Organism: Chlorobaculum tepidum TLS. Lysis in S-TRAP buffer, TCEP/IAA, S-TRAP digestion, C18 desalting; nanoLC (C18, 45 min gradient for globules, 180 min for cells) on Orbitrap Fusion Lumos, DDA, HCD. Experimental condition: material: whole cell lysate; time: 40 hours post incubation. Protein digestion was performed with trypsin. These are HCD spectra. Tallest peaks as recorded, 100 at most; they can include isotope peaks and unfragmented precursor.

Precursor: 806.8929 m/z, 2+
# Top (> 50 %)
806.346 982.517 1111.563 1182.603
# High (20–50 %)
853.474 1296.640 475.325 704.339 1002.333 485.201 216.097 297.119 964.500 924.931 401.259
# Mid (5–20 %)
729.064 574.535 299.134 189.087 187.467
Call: TSQNAEESYQSLKK
Reliability: 0.99
Competing matches: nothing close
PTMs: none
Chemical formula: C67H109N19O27
Calculated mass: 1611.7740 Da
Matched intensity: 67%
Cleavages seen: 7 of 13
Organism: Chlorobaculum tepidum
Termini: one end was not made by the enzyme
Fragment ions: 982.517 -> y8, 1111.563 -> y9, 1182.603 -> y10, 853.474 -> y7, 1296.640 -> y11, 475.325 -> y4, 704.339 -> y12-NH3 2+, 485.201 -> b5-NH3, 216.097 -> int(SQ), 964.500 -> y8-H2O, 299.134 -> b3-H2O, 189.087 -> b2